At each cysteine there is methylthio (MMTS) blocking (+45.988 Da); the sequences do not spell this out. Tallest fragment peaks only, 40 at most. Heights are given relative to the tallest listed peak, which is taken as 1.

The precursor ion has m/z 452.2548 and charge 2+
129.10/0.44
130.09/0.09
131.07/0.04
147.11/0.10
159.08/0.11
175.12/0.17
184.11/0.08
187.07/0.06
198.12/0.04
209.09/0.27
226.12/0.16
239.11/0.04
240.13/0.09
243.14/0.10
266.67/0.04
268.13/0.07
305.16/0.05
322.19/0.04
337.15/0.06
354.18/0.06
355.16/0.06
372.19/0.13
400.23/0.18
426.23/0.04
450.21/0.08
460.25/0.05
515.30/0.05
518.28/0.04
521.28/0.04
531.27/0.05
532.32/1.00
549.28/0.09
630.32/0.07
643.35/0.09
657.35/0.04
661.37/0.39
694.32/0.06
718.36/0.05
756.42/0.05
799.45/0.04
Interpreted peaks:
y1 +R: 175.12
y2 +F: 322.19
y4 +PL: 532.32
y4++: 266.67
y5 +E: 661.37
b2 +NK: 243.14
b3 +E: 372.19
y2-NH3: 305.16
y4-NH3: 515.30
y5-H2O: 643.35
b2-NH3: 226.12
b3-H2O: 354.18
b3-NH3: 355.16
Interpretation: NKEPLFR
Conf.: fairly confident
Other possibilities: n/a
PTMs: none; Error: -2.6 ppm; Measured neutral mass: 902.495 Da; Residues whose order the peaks leave open: N1-K2, P4-L5
Likely interfering peptide: HTGPGVLSM(ox)ANAGK [z=3] - y1 147.11, b2 239.11, b5 450.21, y5 460.25, b6 549.28, y7 694.32

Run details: Material from Marchantia polymorpha was analysed. The digestion used trypsin. The peptide ions were fragmented by HCD; the mass spectrometer was Orbitrap Exploris 480.